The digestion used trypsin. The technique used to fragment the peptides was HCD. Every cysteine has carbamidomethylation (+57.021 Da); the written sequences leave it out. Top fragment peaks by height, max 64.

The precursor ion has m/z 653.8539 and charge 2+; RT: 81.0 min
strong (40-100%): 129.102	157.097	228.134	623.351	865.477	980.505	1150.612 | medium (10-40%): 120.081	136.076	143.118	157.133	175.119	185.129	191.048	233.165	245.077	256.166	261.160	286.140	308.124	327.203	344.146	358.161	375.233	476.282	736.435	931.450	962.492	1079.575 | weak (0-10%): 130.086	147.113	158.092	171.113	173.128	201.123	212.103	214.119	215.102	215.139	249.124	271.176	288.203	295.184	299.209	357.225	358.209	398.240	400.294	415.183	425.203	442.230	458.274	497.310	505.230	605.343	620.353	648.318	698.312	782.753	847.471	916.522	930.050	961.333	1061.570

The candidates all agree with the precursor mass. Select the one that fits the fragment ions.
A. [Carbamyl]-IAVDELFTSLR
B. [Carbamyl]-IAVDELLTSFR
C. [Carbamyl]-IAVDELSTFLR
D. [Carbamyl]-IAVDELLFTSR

[Carbamyl]-IAVDELFTSLR, option A.

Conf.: high, 99%
Peaks accounted for: 120.081 is immonium F | 129.102 is a1 | 143.118 is int(AV-28) | 157.097 is b1 | 158.092 is y1-17 | 171.113 is int(AV) | 173.128 is int(SL-28) | 175.119 is y1 | 201.123 is int(SL) | 215.102 is int(VD) | 228.134 is b2 | 233.165 is int(LF-28) | 245.077 is int(DE) | 249.124 is int(FT) | 261.160 is int(LF) | 271.176 is y2-17 | 286.140 is int(AVD) | 288.203 is y2 | 299.209 is a3 | 327.203 is b3 | 344.146 is int(VDE) | 357.225 is y3-18 | 358.161 is int(DEL) | 358.209 is y3-17 | 375.233 is y3 | 415.183 is int(AVDE) | 442.230 is b4 | 458.274 is y4-18 | 476.282 is y4 | 505.230 is int(DELF) | 605.343 is y5-18 | 623.351 is y5 | 736.435 is y6 | 847.471 is y7-18 | 865.477 is y7 | 962.492 is y8-18 | 980.505 is y8 | 1061.570 is y9-18 | 1079.575 is y9 | 1150.612 is y10